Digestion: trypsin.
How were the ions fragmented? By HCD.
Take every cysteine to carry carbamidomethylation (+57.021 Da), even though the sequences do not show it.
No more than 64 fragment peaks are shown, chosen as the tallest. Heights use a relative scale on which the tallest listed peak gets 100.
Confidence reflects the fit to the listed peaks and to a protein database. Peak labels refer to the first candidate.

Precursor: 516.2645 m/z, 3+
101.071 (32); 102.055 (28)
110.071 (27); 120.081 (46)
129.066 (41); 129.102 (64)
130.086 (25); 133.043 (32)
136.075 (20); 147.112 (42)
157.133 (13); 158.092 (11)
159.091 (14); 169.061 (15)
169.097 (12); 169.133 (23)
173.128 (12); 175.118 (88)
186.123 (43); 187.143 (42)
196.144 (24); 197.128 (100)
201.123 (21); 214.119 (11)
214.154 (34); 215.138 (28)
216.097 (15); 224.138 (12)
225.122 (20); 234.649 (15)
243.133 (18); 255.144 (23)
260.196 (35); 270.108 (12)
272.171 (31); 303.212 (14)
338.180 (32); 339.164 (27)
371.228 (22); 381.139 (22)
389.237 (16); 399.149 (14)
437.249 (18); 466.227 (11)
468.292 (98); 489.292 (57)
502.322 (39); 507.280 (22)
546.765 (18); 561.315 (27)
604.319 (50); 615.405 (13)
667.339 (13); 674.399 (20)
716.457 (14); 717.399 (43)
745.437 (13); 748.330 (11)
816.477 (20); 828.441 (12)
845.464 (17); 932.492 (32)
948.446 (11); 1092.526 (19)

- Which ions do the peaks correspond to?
  a1: 101.071
imm(C(cam)): 133.043
y1-NH3: 158.092
imm(W): 159.091
y1: 175.118
a2: 214.154
b2-H2O: 224.138
b2-NH3: 225.122
y2: 303.212
b3-H2O: 338.180
b3-NH3: 339.164
b4-H2O: 437.249
y3: 489.292
y8(2+): 546.765
y4: 604.319
y5: 717.399
y6-NH3: 828.441
y6: 845.464
y7: 932.492
y8: 1092.526

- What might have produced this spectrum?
  QINVCSQLDWKR (prob. 99%)
Probable co-eluting peptide: QSAALCLLR [z=2] - b2 216.097, y4 561.315, y5 674.399, y6 745.437, y7 816.477